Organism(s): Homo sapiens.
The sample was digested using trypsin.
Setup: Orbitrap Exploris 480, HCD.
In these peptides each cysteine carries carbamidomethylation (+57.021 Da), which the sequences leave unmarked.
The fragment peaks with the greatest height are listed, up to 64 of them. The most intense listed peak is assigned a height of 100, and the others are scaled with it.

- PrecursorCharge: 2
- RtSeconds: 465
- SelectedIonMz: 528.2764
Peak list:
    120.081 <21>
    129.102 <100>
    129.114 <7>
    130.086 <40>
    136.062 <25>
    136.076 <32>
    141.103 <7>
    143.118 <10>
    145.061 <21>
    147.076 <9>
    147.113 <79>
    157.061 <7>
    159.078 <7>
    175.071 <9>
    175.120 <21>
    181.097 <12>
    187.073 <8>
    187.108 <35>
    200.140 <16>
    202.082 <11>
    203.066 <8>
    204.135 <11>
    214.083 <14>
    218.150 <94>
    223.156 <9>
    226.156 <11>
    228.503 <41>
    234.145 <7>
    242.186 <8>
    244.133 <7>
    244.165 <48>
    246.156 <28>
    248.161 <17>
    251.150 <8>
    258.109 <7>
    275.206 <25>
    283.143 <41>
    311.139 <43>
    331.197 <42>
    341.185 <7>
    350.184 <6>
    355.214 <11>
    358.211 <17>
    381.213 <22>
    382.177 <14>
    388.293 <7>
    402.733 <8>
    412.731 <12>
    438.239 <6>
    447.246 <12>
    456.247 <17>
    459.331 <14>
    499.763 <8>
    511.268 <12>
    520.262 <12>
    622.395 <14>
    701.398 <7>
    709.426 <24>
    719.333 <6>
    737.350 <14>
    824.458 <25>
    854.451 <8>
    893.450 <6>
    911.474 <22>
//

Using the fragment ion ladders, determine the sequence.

The neutral mass calculated from the precursor m/z 528.2764 and charge 2+ is 1054.538 Da.

Here is the y series, read from the C-terminus and starting from water plus a proton (19.018):
y1 147.113: +128.095 = K
y2 275.206: +128.093 = K
y3 388.293: +113.087 = L/I
y4 459.331: +71.038 = A
y5 622.395: +163.064 = Y
y6 709.426: +87.031 = S
y7 824.458: +115.032 = perhaps D
y8 911.474: +87.016 = S
Mass difference, last y ion to MH+: 144.07 = perhaps G + S (order unknown)

Together the steps give <gap 144.07>S<gap 115.032>SYALKK, with each open stretch written as its mass. L stands for leucine or isoleucine, which have the same mass.

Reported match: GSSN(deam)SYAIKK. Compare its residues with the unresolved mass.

144.07 = GS (calculated 144.053)
115.032 = N(deam) (calculated 115.027)
The peptide's calculated mass is 1054.529 Da.

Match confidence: 90%
Assignments: 129.102 [y1-H2O], 147.113 [y1], 130.086 [y1-NH3], 136.076 [Imm-Y], 275.206 [y2], 824.458 [y7], 709.426 [y6], 911.474 [y8], 145.061 [b2], 456.247 [y8(2+)], 622.395 [y5], 459.331 [y4], 214.083 [b3-H2O], 447.246 [y8-H2O(2+)], 412.731 [y7(2+)], 355.214 [y6(2+)], 499.763 [y9(2+)], 388.293 [y3]